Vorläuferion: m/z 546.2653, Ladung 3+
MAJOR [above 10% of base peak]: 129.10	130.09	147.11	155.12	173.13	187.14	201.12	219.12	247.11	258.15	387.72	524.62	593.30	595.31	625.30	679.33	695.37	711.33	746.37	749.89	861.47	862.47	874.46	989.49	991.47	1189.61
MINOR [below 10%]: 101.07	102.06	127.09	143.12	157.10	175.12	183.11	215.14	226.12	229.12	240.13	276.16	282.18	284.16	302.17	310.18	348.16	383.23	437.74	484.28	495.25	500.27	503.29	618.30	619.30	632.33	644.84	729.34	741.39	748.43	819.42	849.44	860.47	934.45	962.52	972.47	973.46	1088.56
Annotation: nothing assigned
Proposed peptide: no peptide assigned
Precursor neutral mass: 1635.774 Da

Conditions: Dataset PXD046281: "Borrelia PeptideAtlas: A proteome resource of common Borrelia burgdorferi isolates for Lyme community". Derived from Borreliella burgdorferi. Experimental condition: run type: fraction series; strain: B31-5A4; extract: total proteome, high pH reversed-phase fractionation; fraction: fraction 7.